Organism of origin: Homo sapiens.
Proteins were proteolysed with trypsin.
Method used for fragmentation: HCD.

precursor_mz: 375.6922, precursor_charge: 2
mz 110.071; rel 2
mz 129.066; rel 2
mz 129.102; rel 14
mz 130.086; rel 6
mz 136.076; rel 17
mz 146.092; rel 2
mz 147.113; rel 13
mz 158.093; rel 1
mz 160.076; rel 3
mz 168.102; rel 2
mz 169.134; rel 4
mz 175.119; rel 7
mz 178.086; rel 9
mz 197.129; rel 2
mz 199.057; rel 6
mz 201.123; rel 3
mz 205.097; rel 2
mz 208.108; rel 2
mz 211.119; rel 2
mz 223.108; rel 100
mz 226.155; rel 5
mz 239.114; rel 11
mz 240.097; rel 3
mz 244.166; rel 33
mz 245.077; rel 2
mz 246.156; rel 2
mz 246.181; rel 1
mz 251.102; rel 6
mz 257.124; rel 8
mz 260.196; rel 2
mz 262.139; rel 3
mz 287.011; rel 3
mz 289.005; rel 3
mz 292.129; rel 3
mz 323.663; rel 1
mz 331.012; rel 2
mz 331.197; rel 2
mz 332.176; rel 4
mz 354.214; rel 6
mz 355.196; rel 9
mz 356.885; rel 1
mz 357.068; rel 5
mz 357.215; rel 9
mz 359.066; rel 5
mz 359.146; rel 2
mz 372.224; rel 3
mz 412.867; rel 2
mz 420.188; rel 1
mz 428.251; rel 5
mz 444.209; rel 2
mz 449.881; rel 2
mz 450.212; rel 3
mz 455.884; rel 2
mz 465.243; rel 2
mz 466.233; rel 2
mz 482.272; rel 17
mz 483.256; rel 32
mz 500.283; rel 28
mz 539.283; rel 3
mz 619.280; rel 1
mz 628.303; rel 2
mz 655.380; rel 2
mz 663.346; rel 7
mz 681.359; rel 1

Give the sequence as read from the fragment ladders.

The precursor at m/z 375.6922, charge 2+, has a neutral mass of 749.370 Da.

From a start of water plus a proton (19.018), the y ions read from the C-terminal end:
y1 147.113: +128.095 = K
y2 244.166: +97.053 = P
y3 372.224: +128.058 = Q
y4 500.283: +128.059 = Q
y5 663.346: +163.063 = Y
The last y ion falls 87.03 short of MH+, which corresponds to S

It matches SYQQPK, which is 749.371 Da by calculation.

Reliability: 0.99
Fragment matches:
mz,ion
129.102,y1-H2O
130.086,y1-NH3
136.076,imm(Y)
147.113,y1
223.108,a2
226.155,y2-H2O
244.166,y2
251.102,b2
257.124,int. QQ
292.129,int. YQ
323.663,y5-NH3++
332.176,y5++
354.214,y3-H2O
355.196,y3-NH3
372.224,y3
420.188,int. YQQ
482.272,y4-H2O
483.256,y4-NH3
500.283,y4
663.346,y5